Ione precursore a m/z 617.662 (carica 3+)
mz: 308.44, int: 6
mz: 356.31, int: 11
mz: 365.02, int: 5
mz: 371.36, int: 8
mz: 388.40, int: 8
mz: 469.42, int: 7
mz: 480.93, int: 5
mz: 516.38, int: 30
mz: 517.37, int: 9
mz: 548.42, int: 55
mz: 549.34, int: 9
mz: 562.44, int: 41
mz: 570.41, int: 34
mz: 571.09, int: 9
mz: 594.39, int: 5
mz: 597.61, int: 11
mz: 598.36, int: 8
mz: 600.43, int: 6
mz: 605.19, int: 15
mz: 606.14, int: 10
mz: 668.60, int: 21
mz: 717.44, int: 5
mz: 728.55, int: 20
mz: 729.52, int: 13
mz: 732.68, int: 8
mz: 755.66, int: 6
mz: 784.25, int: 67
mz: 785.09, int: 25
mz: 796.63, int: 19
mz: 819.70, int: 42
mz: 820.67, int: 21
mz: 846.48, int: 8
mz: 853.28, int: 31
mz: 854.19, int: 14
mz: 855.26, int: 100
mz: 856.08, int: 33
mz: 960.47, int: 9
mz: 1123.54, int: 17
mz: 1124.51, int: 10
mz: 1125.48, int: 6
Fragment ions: 855.26 y15++, 784.25 y13++, 819.70 y14++, 562.44 b11++, 570.41 y15+++, 853.28 b16++, 516.38 y4, 668.60 b13++, 728.55 y6, 796.63 b15++, 1123.54 b11, 729.52 y6 isotope, 1124.51 b11 isotope, 960.47 b10, 517.37 y4 isotope, 598.36 y5-NH3, 732.68 b14++, 388.40 y3, 371.36 y3-NH3, 755.66 y12++, 308.44 y5++, 365.02 y6++, 717.44 b8, 480.93 b10++, 594.39 y16+++
Best match: AAAAGM[Oxidation]DIKDYIVQQLK - almost certain, 99%
Modified residues: oxidation on M6
Theoretical neutral mass: 1849.9608 Da
Explained intensity: 69%
Backbone bonds with an ion: 13 of 16
Precursor neutral mass: 1849.964 Da
Residues the ladder does not order: M6-I8, K9-D10

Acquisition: Species listed for the study: Bathymodiolus thermophilus and Bathymodiolus azoricus. Recorded for this sample: material: gill tissue. Enzyme used for proteolysis: trypsin. Fragment tolerance: 0.5 m/z.